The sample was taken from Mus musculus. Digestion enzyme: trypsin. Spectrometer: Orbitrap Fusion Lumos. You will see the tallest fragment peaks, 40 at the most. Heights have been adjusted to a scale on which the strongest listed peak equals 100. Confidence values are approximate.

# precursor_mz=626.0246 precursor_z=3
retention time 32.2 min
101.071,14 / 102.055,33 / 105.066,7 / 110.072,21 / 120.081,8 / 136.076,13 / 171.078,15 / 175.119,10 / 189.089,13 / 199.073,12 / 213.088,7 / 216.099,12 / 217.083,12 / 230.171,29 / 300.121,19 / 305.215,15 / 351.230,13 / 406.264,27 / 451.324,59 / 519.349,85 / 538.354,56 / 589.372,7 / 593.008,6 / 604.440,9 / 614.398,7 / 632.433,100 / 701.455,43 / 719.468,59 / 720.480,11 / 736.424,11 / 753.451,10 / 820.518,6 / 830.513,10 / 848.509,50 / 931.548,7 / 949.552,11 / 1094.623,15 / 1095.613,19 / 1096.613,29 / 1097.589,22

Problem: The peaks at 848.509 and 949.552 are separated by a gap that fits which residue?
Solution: The spacing of 101.043 matches threonine (T), whose residue mass is 101.048.

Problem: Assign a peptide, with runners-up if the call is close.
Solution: (+304.21)-TLLSETSSQSSK(+304.21) (99%)

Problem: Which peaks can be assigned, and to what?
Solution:
y1	451.324
y2	538.354
y4	753.451
b1	406.264
b2	519.349
b3	632.433
b4	719.468
b5	848.509
b6	949.552
y4-NH3	736.424
b4-H2O	701.455
b6-H2O	931.548
a3	604.440
a5	820.518
internal TS-H2O	171.078
internal TS	189.089
internal SE-H2O	199.073
internal SQ	216.099
internal SE	217.083
imm(Q)	101.071
imm(E)	102.055
whole tag	305.215

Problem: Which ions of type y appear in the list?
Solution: y1, y2 and y4.